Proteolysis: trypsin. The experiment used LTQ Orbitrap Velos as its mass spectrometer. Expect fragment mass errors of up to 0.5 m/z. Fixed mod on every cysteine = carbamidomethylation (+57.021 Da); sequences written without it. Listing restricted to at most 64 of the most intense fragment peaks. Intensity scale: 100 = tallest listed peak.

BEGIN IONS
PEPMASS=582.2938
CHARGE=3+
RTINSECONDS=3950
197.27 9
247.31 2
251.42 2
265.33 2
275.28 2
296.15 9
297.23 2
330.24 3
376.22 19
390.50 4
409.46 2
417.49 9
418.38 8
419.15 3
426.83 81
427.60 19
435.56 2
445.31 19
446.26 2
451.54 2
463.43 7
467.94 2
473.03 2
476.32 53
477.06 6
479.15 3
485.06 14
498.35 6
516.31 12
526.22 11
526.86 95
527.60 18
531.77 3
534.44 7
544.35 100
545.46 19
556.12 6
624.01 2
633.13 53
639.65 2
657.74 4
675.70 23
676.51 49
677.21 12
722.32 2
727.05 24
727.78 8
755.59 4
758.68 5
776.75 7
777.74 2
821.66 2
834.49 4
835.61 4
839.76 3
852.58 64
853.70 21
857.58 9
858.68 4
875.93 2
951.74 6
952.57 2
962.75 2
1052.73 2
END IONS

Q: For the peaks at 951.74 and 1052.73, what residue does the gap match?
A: The distance between the peaks is 100.99, which fits the residue mass of threonine (T), 101.05.

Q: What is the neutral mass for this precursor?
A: The m/z less the proton mass (1.00728), all multiplied by 3, is 1743.860 Da.

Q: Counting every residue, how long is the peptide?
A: The peptide has 16 residues.

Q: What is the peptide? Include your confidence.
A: EYTSVITVPNGGHWGK (confidence 99%)

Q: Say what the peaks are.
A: 526.86 y10++, 426.83 y8++, 852.58 y8+, 633.13 y12++, 476.32 y9++, 676.51 y13++, 727.05 y14++, 853.70 y8+ isotope, 376.22 b3-H2O+, 485.06 y14+++, 463.43 b4-H2O+, 951.74 y9+, 390.50 y3+, 755.59 y7+, 275.28 b2-H2O+, 265.33 a2+, 952.57 y9+ isotope, 1052.73 y10+